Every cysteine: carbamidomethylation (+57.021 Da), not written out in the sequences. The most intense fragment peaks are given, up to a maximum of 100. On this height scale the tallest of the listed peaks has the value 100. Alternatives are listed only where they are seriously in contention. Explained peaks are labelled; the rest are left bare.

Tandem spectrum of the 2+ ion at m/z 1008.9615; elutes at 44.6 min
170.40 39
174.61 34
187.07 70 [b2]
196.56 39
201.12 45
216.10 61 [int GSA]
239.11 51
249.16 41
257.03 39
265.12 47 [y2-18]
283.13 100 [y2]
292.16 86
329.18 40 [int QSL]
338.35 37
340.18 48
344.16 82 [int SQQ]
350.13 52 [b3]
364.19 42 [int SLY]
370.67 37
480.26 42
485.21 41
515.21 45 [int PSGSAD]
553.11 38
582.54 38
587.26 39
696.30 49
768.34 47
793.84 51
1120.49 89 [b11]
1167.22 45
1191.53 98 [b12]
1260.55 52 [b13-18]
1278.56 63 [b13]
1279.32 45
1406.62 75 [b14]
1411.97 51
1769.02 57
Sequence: GEYKPSGSADQASQQSLYT 0.90
Modified residues: none; Bond coverage: 7 of 18; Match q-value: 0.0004; Taxon: Sparus aurata

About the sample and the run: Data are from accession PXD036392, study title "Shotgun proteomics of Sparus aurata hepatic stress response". Taxon: Sparus aurata. Conditions of this sample: material: liver; trial: overcrowding; time: 54 days. Proteolysis: trypsin. The mass spectrometer was Q Exactive.